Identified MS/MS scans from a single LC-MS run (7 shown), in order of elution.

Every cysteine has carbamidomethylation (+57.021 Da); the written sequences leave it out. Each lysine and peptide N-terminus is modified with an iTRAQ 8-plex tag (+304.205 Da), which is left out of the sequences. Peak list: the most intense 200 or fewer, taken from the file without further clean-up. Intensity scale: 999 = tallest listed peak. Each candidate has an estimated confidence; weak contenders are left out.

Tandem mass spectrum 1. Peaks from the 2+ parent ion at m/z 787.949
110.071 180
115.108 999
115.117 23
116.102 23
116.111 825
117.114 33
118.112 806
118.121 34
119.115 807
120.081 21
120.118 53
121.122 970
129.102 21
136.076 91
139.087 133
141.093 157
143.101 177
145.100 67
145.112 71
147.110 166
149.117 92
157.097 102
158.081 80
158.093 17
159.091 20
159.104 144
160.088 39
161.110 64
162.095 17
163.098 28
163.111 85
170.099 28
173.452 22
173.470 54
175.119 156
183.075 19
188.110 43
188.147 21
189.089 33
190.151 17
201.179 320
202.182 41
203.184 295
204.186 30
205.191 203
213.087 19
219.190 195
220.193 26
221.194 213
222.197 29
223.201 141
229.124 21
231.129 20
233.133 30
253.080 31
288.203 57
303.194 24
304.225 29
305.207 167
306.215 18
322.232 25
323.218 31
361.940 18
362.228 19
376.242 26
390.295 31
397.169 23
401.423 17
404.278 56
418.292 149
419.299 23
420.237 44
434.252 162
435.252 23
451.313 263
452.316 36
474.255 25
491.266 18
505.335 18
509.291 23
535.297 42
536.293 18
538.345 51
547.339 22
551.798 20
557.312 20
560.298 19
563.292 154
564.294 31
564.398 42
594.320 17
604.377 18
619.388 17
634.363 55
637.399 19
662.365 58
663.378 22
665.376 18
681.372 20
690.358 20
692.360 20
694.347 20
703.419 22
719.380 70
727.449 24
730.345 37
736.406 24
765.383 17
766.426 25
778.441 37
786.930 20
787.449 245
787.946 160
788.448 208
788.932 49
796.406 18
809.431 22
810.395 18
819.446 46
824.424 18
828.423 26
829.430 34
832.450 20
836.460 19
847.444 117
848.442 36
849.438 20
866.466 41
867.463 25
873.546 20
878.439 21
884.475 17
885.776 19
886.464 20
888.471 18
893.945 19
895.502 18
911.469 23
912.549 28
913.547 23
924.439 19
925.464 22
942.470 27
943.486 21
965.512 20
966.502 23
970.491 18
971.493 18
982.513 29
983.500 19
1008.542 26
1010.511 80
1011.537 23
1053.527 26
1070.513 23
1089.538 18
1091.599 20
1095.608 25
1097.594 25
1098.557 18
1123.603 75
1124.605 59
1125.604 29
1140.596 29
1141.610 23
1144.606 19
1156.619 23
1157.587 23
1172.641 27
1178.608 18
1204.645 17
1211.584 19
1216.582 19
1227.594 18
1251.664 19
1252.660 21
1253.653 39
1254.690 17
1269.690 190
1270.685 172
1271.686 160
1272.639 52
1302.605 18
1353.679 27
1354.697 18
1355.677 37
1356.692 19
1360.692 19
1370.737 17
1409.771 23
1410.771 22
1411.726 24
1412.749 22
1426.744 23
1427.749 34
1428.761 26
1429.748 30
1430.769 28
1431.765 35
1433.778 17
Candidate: EEVGQYLK picked at isotope +1
Certainty: 0.99
Alternatives: nothing close
Fragment matches:
mz,ion
451.313,y_1 +K
564.398,y_2 +L
727.449,y_3 +Y
912.549,y_5 +GQ
434.252,b_1 +E
563.292,b_2 +E
662.365,b_3 +V
719.380,b_4 +G
847.444,b_5 +Q
1010.511,b_6 +Y
1123.603,b_7 +L
895.502,y_5-NH3
829.430,b_5-H2O
535.297,a_2
634.363,a_3
819.446,a_5
982.513,a_6
778.441,p-H2O++
787.449,p++
136.076,imm. Y
115.108,reporter ion
115.117,reporter ion
116.102,reporter ion
116.111,reporter ion
117.114,reporter ion
118.112,reporter ion
118.121,reporter ion
119.115,reporter ion
120.118,reporter ion
121.122,reporter ion
435.252,b_1 isotope
452.316,y_1 isotope
564.294,b_2 isotope
787.946,p++ isotope
788.448,p++ 2nd isotope
848.442,b_5 isotope
849.438,b_5 2nd isotope
913.547,y_5 isotope
1124.605,b_7 isotope
1125.604,b_7 2nd isotope

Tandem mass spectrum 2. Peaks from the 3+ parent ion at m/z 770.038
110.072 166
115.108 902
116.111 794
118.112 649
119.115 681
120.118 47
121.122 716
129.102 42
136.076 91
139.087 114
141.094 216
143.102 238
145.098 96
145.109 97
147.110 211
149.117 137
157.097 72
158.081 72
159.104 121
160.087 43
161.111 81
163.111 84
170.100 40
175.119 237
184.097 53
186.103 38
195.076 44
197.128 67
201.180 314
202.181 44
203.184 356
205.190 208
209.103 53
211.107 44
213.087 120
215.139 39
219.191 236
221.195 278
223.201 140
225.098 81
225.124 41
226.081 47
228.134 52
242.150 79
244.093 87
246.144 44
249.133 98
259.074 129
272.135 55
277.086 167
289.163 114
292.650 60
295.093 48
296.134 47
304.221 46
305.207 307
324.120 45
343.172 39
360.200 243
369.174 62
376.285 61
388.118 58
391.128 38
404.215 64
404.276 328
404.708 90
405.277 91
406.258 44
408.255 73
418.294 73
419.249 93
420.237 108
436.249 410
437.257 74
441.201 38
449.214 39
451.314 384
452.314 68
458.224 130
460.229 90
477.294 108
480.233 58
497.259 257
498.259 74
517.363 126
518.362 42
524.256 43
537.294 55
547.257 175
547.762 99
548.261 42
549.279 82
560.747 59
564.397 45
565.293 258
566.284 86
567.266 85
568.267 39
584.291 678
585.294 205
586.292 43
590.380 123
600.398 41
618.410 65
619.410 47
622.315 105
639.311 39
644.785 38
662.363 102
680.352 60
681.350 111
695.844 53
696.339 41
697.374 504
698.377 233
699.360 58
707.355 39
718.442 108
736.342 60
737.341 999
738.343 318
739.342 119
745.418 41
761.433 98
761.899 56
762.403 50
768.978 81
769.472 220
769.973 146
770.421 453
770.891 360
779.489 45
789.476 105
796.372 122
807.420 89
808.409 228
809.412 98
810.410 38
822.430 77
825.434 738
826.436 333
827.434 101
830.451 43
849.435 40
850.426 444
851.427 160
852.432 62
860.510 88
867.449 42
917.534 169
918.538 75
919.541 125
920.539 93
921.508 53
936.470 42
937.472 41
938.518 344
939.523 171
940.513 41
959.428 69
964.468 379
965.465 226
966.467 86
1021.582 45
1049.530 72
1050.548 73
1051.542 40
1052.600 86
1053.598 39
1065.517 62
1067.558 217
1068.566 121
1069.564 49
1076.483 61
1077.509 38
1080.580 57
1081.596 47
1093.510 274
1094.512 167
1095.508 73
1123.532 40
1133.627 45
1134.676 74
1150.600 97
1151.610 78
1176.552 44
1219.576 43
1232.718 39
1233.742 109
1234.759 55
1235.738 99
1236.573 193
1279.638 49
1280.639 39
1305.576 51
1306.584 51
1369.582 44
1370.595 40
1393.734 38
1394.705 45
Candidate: MEGDLNEM(ox)EIQLSHANR picked at isotope +1
Certainty: 0.99
Alternatives: nothing close
Fragment matches:
mz,ion
175.119,y_1 +R
289.163,y_2 +N
360.200,y_3 +A
497.259,y_4 +H
249.133,y_4++
584.291,y_5 +S
292.650,y_5++
697.374,y_6 +L
825.434,y_7 +Q
938.518,y_8 +I
1067.558,y_9 +E
436.249,b_1 +M
565.293,b_2 +E
622.315,b_3 +G
737.341,b_4 +D
850.426,b_5 +L
964.468,b_6 +N
1093.510,b_7 +E
1369.582,b_9 +M(ox)E
272.135,y_2-NH3
343.172,y_3-NH3
480.233,y_4-NH3
566.284,y_5-H2O
567.266,y_5-NH3
680.352,y_6-NH3
807.420,y_7-H2O
808.409,y_7-NH3
404.215,y_7-H2O++
404.708,y_7-NH3++
1050.548,y_9-NH3
1150.600,y_10-CH4SO
1279.638,y_11-CH4SO
1076.483,b_7-NH3
1176.552,b_8-CH4SO
408.255,a_1
537.294,a_2
822.430,a_5
1065.517,a_7
209.103,HA internal
225.098,SH internal
226.081,NE-H2O internal
228.134,LN internal
242.150,IQ internal
244.093,NE internal
259.074,EM(ox)-H2O internal
277.086,EM(ox) internal
296.134,SHA internal
391.128,NEM(ox) internal
110.072,imm. H
115.108,reporter ion
116.111,reporter ion
118.112,reporter ion
119.115,reporter ion
120.118,reporter ion
121.122,reporter ion
498.259,y_4 isotope
568.267,y_5-NH3 isotope
585.294,y_5 isotope
586.292,y_5 2nd isotope
681.350,y_6-NH3 isotope
698.377,y_6 isotope
738.343,b_4 isotope
739.342,b_4 2nd isotope
809.412,y_7-NH3 isotope
810.410,y_7-NH3 2nd isotope
826.436,y_7 isotope
827.434,y_7 2nd isotope
851.427,b_5 isotope
852.432,b_5 2nd isotope
939.523,y_8 isotope
965.465,b_6 isotope
966.467,b_6 2nd isotope
1051.542,y_9-NH3 isotope
1068.566,y_9 isotope
1069.564,y_9 2nd isotope
1094.512,b_7 isotope
1095.508,b_7 2nd isotope
1151.610,y_10-CH4SO isotope
1280.639,y_11-CH4SO isotope
1370.595,b_9 isotope

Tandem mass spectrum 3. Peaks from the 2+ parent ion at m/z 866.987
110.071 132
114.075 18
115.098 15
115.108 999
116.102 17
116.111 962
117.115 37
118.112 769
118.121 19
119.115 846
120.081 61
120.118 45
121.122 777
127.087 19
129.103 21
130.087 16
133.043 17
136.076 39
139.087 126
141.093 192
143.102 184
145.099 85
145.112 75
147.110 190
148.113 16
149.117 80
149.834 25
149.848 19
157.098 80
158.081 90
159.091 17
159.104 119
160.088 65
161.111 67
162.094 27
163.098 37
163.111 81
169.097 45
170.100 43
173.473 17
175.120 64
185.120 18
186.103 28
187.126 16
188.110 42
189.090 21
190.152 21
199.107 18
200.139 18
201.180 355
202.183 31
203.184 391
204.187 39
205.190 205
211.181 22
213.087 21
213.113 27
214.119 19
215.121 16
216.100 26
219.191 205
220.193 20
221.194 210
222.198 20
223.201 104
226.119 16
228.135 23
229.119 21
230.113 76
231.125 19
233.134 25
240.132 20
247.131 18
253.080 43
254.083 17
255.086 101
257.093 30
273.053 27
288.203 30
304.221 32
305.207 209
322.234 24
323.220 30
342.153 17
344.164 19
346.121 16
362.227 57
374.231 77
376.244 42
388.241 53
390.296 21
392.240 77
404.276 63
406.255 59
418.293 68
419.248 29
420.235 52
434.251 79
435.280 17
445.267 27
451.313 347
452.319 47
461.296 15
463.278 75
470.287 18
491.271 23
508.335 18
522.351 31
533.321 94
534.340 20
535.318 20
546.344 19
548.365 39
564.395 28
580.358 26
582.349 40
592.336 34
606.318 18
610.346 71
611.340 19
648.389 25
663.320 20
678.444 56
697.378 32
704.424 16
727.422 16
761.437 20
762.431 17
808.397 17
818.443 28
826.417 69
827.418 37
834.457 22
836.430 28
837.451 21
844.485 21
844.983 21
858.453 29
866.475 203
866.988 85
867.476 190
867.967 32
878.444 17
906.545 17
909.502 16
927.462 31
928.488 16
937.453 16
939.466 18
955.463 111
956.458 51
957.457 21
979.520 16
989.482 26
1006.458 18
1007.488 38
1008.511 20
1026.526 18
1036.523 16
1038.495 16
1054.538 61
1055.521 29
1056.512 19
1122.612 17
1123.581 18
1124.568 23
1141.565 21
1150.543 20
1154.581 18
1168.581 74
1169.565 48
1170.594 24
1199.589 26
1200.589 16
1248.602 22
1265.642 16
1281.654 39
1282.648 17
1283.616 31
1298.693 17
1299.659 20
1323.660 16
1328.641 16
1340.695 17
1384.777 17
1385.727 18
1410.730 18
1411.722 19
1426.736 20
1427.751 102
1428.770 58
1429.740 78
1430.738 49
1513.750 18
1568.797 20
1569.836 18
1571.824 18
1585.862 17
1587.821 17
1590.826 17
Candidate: SAFSEEVNIK picked at isotope +1
Certainty: 0.99
Alternatives: nothing close
Fragment matches:
mz,ion
451.313,y_1 +K
564.395,y_2 +I
678.444,y_3 +N
906.545,y_5 +EV
1122.612,y_7 +SE
392.240,b_1 +S
463.278,b_2 +A
610.346,b_3 +F
697.378,b_4 +S
826.417,b_5 +E
955.463,b_6 +E
1054.538,b_7 +V
1168.581,b_8 +N
1281.654,b_9 +I
445.267,b_2-H2O
592.336,b_3-H2O
808.397,b_5-H2O
937.453,b_6-H2O
1036.523,b_7-H2O
1150.543,b_8-H2O
435.280,a_2
582.349,a_3
927.462,a_6
115.108,reporter ion
116.102,reporter ion
116.111,reporter ion
117.115,reporter ion
118.112,reporter ion
118.121,reporter ion
119.115,reporter ion
120.118,reporter ion
121.122,reporter ion
452.319,y_1 isotope
827.418,b_5 isotope
956.458,b_6 isotope
957.457,b_6 2nd isotope
1282.648,b_9 isotope

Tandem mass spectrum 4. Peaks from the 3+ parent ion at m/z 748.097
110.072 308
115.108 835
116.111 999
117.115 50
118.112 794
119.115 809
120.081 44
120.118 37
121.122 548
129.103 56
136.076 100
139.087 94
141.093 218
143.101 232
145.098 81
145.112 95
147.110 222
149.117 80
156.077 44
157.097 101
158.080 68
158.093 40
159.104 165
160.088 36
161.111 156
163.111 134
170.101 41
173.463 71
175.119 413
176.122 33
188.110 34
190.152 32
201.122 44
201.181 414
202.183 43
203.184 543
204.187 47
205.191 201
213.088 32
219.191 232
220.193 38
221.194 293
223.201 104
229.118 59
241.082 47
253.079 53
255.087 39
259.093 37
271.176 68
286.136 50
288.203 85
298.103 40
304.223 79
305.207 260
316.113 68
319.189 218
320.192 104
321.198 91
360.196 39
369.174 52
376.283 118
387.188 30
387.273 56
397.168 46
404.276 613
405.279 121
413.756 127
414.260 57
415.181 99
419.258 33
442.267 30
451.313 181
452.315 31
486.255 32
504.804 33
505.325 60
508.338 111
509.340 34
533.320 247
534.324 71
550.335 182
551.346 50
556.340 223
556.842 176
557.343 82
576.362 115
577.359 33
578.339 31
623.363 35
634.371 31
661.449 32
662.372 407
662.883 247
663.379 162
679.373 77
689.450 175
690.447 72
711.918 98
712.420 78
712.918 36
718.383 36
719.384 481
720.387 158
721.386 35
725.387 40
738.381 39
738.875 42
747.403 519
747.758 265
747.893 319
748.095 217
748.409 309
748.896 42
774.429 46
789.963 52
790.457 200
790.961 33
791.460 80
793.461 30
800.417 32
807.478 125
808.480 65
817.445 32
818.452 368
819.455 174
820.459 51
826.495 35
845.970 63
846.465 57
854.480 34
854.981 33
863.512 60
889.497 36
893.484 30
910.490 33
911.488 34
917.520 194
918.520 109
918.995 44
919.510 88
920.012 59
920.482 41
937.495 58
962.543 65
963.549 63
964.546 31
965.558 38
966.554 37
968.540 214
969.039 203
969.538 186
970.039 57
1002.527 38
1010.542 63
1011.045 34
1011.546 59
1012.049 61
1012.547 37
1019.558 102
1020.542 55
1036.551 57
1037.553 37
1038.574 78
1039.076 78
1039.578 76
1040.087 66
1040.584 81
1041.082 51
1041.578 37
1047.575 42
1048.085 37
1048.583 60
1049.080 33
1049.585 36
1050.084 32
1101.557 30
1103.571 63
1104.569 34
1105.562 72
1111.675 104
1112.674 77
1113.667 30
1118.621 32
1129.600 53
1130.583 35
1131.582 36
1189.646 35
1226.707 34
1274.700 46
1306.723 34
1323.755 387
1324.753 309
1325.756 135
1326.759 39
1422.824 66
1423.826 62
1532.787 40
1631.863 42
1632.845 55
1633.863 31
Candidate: VEEGVVPDKEYVLR picked at isotope +2
Certainty: 0.99
Alternatives: nothing close
Fragment matches:
mz,ion
175.119,y_1 +R
288.203,y_2 +L
387.273,y_3 +V
550.335,y_4 +Y
679.373,y_5 +E
1111.675,y_6 +K
556.340,y_6++
1226.707,y_7 +D
1323.755,y_8 +P
1422.824,y_9 +V
711.918,y_9++
789.963,y_11++ +GV
854.480,y_12++ +E
918.995,y_13++ +E
404.276,b_1 +V
533.320,b_2 +E
662.372,b_3 +E
719.384,b_4 +G
818.452,b_5 +V
917.520,b_6 +V
1129.600,b_8 +PD
845.970,b_10++ +KE
158.093,y_1-NH3
271.176,y_2-NH3
1306.723,y_8-NH3
910.490,y_13-NH3++
968.540,b_12-NH3++
376.283,a_1
505.325,a_2
634.371,a_3
790.457,a_5
298.103,EEG-H2O internal
316.113,EEG internal
415.181,EEGV internal
774.429,PDKE internal
937.495,PDKEY internal
136.076,imm. Y
115.108,reporter ion
116.111,reporter ion
117.115,reporter ion
118.112,reporter ion
119.115,reporter ion
120.118,reporter ion
121.122,reporter ion
176.122,y_1 isotope
405.279,b_1 isotope
534.324,b_2 isotope
556.842,y_6++ isotope
557.343,y_6++ 2nd isotope
663.379,b_3 isotope
712.420,y_9++ isotope
712.918,y_9++ 2nd isotope
720.387,b_4 isotope
721.386,b_4 2nd isotope
791.460,a_5 isotope
819.455,b_5 isotope
820.459,b_5 2nd isotope
846.465,b_10++ isotope
854.981,y_12++ isotope
918.520,b_6 isotope
969.039,b_12-NH3++ isotope
969.538,b_12-NH3++ 2nd isotope
970.039,b_12-NH3++ 3rd isotope
1112.674,y_6 isotope
1324.753,y_8 isotope
1325.756,y_8 2nd isotope
1326.759,y_8 3rd isotope
1423.826,y_9 isotope

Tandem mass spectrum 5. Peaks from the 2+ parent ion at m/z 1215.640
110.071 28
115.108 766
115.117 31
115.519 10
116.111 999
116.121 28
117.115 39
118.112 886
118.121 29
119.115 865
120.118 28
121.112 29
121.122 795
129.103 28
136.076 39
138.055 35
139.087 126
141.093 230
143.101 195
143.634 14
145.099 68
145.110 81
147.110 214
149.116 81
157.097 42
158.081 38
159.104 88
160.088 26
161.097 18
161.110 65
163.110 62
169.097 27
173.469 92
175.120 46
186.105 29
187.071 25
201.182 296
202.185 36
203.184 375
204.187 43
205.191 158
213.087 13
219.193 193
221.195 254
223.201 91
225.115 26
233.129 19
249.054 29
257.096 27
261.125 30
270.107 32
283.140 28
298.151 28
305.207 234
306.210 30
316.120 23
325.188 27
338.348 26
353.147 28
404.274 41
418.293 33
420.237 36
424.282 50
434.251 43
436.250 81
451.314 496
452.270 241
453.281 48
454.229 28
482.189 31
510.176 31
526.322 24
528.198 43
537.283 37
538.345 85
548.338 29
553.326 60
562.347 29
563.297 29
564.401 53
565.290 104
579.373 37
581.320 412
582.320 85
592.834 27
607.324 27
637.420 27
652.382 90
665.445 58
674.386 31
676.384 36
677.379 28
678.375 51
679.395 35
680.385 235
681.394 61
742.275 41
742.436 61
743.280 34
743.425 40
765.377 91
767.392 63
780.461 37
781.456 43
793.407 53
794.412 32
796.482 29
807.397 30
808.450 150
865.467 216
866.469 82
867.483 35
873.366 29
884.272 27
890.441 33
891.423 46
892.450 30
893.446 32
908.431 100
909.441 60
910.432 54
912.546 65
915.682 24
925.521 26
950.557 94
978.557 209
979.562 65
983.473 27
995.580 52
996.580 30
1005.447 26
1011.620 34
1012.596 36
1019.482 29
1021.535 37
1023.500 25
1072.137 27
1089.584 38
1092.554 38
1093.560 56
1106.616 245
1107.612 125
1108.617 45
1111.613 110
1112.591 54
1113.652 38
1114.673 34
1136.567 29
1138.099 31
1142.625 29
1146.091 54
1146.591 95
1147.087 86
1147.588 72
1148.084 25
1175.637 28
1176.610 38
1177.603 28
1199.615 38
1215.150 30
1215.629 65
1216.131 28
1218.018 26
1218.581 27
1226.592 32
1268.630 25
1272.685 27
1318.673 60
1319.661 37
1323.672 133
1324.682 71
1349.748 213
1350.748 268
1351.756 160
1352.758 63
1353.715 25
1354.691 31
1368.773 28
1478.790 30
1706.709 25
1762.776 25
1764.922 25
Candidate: FEVQGLQPN(deam)GEEMTLK picked at isotope +1
Certainty: 0.90
Alternatives: nothing close
Fragment matches:
mz,ion
451.314,y_1 +K
564.401,y_2 +L
665.445,y_3 +T
796.482,y_4 +M
925.521,y_5 +E
1111.613,y_7 +GE
1323.672,y_9 +PN(deam)
452.270,b_1 +F
581.320,b_2 +E
680.385,b_3 +V
808.450,b_4 +Q
865.467,b_5 +G
978.557,b_6 +L
1106.616,b_7 +Q
1318.673,b_9 +PN(deam)
1093.560,y_7-H2O
1089.584,b_7-NH3
424.282,a_1
553.326,a_2
652.382,a_3
950.557,a_6
270.107,PN(deam)G internal
454.229,LQPN(deam) internal
115.108,reporter ion
115.117,reporter ion
116.111,reporter ion
116.121,reporter ion
117.115,reporter ion
118.112,reporter ion
118.121,reporter ion
119.115,reporter ion
120.118,reporter ion
121.112,reporter ion
121.122,reporter ion
582.320,b_2 isotope
681.394,b_3 isotope
866.469,b_5 isotope
979.562,b_6 isotope
1107.612,b_7 isotope
1108.617,b_7 2nd isotope
1324.682,y_9 isotope

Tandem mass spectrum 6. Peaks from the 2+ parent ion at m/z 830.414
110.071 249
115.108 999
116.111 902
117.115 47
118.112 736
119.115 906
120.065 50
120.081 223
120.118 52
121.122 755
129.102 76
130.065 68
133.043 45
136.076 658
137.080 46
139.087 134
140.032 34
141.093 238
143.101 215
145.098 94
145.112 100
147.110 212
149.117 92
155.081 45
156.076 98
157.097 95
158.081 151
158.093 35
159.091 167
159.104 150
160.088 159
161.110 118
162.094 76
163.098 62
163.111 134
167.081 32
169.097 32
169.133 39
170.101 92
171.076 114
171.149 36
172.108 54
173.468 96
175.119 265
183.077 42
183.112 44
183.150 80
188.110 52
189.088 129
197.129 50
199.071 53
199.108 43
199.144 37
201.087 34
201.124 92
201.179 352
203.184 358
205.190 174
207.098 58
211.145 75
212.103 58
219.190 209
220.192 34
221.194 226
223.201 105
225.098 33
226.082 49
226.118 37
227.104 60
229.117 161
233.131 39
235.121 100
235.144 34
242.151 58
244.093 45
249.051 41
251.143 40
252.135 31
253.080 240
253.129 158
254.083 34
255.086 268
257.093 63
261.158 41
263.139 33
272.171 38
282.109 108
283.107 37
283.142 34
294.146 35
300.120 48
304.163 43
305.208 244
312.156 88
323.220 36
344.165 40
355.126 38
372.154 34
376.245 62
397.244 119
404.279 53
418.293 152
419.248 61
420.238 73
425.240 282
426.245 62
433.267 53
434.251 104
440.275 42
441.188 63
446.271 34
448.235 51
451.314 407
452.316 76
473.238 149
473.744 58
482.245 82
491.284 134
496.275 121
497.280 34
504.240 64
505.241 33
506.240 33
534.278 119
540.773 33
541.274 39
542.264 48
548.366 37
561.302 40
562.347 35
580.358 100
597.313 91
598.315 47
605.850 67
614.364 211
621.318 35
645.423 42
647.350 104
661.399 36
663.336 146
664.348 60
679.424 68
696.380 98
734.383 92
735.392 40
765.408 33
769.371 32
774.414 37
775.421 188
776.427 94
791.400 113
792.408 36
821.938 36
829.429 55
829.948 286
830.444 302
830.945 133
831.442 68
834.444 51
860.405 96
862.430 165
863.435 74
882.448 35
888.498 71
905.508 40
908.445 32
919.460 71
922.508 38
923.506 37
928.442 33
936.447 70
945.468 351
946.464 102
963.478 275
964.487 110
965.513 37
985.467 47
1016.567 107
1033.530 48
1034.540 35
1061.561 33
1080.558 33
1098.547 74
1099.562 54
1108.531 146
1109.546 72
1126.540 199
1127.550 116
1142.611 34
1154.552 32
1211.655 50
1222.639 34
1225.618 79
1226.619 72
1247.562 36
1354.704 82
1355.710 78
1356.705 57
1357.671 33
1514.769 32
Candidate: WGDAGATYVVEST
Certainty: 0.99
Alternatives: nothing close
Fragment matches:
mz,ion
207.098,y_2 +ST
534.278,y_5 +VVE
491.284,b_1 +W
663.336,b_3 +GD
734.383,b_4 +A
791.400,b_5 +G
862.430,b_6 +A
963.478,b_7 +T
1126.540,b_8 +Y
1225.618,b_9 +V
189.088,y_2-H2O
908.445,y_9-H2O
945.468,b_7-H2O
1108.531,b_8-H2O
834.444,a_6
1098.547,a_8
244.093,GDA internal
136.076,imm. Y
159.091,imm. W
115.108,reporter ion
116.111,reporter ion
117.115,reporter ion
118.112,reporter ion
119.115,reporter ion
120.118,reporter ion
121.122,reporter ion
137.080,imm. Y isotope
735.392,b_4 isotope
792.408,b_5 isotope
863.435,b_6 isotope
946.464,b_7-H2O isotope
964.487,b_7 isotope
1127.550,b_8 isotope
1226.619,b_9 isotope

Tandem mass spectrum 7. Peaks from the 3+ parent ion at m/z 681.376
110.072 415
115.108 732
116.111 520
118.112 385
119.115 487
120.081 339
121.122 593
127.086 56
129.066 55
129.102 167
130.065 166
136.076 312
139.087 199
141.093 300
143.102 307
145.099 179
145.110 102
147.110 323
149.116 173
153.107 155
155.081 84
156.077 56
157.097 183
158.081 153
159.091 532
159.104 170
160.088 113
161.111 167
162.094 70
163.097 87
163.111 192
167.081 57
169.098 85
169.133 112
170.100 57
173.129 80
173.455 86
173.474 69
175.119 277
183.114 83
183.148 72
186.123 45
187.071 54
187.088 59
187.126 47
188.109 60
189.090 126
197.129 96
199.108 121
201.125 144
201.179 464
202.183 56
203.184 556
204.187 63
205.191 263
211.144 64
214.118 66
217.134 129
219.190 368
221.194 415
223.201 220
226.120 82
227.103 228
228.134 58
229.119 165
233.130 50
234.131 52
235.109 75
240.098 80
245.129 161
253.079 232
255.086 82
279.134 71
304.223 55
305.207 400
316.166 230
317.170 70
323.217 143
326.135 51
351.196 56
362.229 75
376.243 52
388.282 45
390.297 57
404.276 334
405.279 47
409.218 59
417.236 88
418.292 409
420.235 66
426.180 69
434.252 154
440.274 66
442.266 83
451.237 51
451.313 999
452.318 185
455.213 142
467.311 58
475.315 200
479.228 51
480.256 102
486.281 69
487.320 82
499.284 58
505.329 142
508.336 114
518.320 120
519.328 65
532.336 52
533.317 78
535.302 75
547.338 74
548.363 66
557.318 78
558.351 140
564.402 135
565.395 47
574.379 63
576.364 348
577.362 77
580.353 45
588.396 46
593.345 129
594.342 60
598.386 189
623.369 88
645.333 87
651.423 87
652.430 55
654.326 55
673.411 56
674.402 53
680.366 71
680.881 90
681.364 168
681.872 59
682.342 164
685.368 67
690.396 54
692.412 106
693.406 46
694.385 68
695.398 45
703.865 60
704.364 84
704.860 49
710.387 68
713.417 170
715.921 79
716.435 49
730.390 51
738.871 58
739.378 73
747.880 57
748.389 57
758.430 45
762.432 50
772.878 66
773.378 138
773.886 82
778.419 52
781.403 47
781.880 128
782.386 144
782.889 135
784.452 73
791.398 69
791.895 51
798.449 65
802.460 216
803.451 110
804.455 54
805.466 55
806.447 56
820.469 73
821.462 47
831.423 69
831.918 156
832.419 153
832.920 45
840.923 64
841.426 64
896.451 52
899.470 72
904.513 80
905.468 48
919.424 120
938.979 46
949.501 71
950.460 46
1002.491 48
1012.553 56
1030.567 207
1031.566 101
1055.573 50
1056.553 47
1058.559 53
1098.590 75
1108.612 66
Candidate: LSAPELDIDAN(deam)FK
Certainty: 0.99
Alternatives: nothing close
Fragment matches:
mz,ion
451.313,y_1 +K
598.386,y_2 +F
713.417,y_3 +N(deam)
784.452,y_4 +A
899.470,y_5 +D
1012.553,y_6 +I
685.368,y_9++ +ELD
418.292,b_1 +L
505.329,b_2 +S
576.364,b_3 +A
673.411,b_4 +P
802.460,b_5 +E
1030.567,b_7 +LD
695.398,y_3-H2O
487.320,b_2-H2O
558.351,b_3-H2O
390.297,a_1
548.363,a_3
115.108,reporter ion
116.111,reporter ion
118.112,reporter ion
119.115,reporter ion
121.122,reporter ion
452.318,y_1 isotope
577.362,b_3 isotope
1031.566,b_7 isotope

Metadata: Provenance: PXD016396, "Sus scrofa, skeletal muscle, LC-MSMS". Sample organism: Sus scrofa domesticus. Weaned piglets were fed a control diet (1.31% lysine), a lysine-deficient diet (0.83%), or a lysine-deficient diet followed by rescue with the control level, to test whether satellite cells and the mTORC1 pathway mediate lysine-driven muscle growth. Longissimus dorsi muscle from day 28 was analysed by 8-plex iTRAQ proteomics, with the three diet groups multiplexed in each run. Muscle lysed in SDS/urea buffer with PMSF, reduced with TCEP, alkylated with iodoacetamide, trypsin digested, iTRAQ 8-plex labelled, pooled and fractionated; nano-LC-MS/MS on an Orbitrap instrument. Recorded for this sample: run type: fraction series; strain: Duroc x Landrace x Large White crossbred; material: longissimus dorsi skeletal muscle; multiplexed diets: control (1.31% lysine), lysine deficiency (0.83% lysine), lysine rescue, pooled reference; fraction: 10. Proteins were digested with trypsin. Recorded with HCD fragmentation (instrument: Orbitrap Fusion).